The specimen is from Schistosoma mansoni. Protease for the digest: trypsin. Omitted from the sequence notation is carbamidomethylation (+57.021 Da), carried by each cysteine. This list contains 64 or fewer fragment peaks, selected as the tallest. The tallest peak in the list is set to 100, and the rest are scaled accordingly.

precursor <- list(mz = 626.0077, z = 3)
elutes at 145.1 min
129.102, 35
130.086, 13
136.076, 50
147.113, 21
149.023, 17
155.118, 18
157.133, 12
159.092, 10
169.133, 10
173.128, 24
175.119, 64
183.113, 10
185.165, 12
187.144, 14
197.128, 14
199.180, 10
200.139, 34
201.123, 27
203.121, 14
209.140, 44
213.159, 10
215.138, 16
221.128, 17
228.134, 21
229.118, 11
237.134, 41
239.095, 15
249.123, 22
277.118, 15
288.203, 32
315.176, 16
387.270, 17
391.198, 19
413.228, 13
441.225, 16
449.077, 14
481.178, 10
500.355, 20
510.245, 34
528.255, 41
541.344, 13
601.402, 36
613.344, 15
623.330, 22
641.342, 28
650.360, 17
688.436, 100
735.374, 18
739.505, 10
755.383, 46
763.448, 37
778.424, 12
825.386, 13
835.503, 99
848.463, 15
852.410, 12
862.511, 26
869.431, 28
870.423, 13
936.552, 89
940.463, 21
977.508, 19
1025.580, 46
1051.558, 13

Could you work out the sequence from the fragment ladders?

Precursor neutral mass is 1875.001 Da (m/z 626.0077, charge state 3+).

Beginning at water plus a proton (19.018), read the y ions from the C-terminus:
y1 175.119: +156.101 = R
y2 288.203: +113.084 = L/I
y3 387.270: +99.067 = V
y4 500.355: +113.085 = L/I
y5 601.402: +101.047 = T
y6 688.436: +87.034 = S
y7 835.503: +147.067 = F
y8 936.552: +101.049 = T
Step from the final y ion to the whole peptide (MH+): 939.46 = a gap, not read here

b series, N-terminal end first, starting from the mass of a proton (1.007):
b2 237.134: +236.127 = maybe H + V; order not shown
b4 441.225: +204.091 = maybe F + G; order not shown
b5 528.255: +87.030 = S
b6 641.342: +113.087 = L/I
b7 755.383: +114.041 = N
b8 869.431: +114.048 = N
b9 940.463: +71.032 = A

These steps get as far as [236.127 Da][204.091 Da]SLNNATFSTLVLR, leaving the gaps open. Any L could be I.

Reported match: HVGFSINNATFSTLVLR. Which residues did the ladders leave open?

HV weighs 236.127, for the gap of 236.127.
GF weighs 204.090, for the gap of 204.091.
Whole peptide: calculated 1875.000 Da, measured 1875.001.

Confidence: firm
Fragment ions:
| m/z | ion |
|---|---|
| 173.128 | internal-SI-CO |
| 175.119 | y1 |
| 183.113 | internal-SI-H2O |
| 185.165 | internal-LV-CO |
| 187.144 | internal-TL-CO |
| 197.128 | internal-TL-H2O |
| 200.139 | internal-IN-CO |
| 201.123 | internal-SI |
| 209.140 | a2 |
| 213.159 | internal-LV |
| 215.138 | internal-TL |
| 221.128 | internal-TF-CO |
| 228.134 | internal-IN |
| 237.134 | b2 |
| 249.123 | internal-TF |
| 288.203 | y2 |
| 387.270 | y3 |
| 391.198 | internal-VGFS |
| 413.228 | a4 |
| 441.225 | b4 |
| 500.355 | y4 |
| 510.245 | b5-H2O |
| 528.255 | b5 |
| 601.402 | y5 |
| 613.344 | a6 |
| 623.330 | b6-H2O |
| 641.342 | b6 |
| 688.436 | y6 |
| 755.383 | b7 |
| 835.503 | y7 |
| 869.431 | b8 |
| 936.552 | y8 |
| 940.463 | b9 |